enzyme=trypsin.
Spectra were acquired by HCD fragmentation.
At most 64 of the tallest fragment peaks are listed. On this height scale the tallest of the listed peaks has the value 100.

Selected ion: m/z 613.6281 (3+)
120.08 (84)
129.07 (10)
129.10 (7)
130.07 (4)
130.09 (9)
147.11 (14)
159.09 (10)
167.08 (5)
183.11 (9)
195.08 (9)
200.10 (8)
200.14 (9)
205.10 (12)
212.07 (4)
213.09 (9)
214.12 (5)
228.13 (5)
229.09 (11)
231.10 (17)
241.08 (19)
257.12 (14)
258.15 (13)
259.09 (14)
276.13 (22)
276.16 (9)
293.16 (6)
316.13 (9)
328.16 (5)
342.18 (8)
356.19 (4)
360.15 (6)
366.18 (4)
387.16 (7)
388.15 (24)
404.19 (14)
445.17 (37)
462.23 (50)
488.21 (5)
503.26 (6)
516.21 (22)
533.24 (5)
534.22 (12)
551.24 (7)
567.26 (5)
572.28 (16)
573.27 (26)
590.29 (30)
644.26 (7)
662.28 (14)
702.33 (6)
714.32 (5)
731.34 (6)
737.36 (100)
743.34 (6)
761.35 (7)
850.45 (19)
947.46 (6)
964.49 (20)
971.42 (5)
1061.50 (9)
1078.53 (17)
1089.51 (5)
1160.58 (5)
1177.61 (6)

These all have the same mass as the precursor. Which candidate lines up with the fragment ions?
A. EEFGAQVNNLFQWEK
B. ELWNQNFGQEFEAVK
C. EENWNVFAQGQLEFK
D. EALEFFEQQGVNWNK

Final answer: A, EEFGAQVNNLFQWEK. Ion matches (b and y): 13 for A, 2 for B, 2 for C and 3 for D.

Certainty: very high, 99%
Peaks accounted for:
mz,ion
737.36,y5
120.08,immonium F
462.23,y3
445.17,b4-18
590.29,y4
573.27,y4-17
388.15,b3-18
516.21,b5-18
276.13,internal-FQ
964.49,y7
850.45,y6
241.08,b2-18
231.10,a2
1078.53,y8
572.28,y4-18
257.12,internal-GAQ
147.11,y1
259.09,b2
404.19,internal-FGAQ
662.28,b6
258.15,y2-18
205.10,internal-FG
534.22,b5
229.09,internal-NN
129.07,internal-GA
159.09,immonium W
1061.50,y8-17
200.14,internal-QV-28
130.09,y1-17
276.16,y2
316.13,internal-WE
200.10,internal-AQ
342.18,internal-QVN
129.10,y1-18
761.35,b7
1177.61,y9
743.34,b7-18
503.26,internal-NLFQ
947.46,y7-17
214.12,internal-VN
1160.58,y9-17
228.13,internal-QV
971.42,b9-18
328.16,internal-VNN
356.19,internal-GAQV